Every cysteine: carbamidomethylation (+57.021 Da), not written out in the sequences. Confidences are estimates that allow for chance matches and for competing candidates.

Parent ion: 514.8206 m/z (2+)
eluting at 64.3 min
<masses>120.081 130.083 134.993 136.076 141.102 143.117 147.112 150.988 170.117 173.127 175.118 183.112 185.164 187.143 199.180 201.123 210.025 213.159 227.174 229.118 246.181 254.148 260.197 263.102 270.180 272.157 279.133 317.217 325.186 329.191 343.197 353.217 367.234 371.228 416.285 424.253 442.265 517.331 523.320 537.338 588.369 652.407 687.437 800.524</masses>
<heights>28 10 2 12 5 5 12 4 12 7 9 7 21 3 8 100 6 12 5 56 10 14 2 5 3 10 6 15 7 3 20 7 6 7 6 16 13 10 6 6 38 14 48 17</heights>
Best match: DLIVATVAVK
Certainty: firm
Modified residues: none | Cleavages seen: 8 of 9 | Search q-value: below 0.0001 | Protein match: Bifunctional purine biosynthesis protein ATIC (Atic, Q9CWJ9) | Protein positions: 417-426 | Stretches of unproven order: D1-L2
Matched peaks: 201.123 [a2]; 229.118 [b2]; 687.437 [y7]; 588.369 [y6]; 185.164 [IV-CO internal]; 343.197 [ATVA internal]; 800.524 [y8]; 317.217 [y3]; 147.112 [y1]; 213.159 [IV internal]; 517.331 [y5]; 246.181 [y2]; 199.180 [LI-CO internal]; 371.228 [VATV internal]; 416.285 [y4]; 227.174 [LI internal]; 270.180 [VAV internal]

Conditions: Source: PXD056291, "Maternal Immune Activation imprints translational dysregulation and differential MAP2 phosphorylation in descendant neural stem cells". The sample was obtained from Mus musculus. Experimental condition: material: neural stem cell line from fetal forebrain. Enzymatic digestion was performed using trypsin. The mass spectrometer used for acquisition was Q Exactive.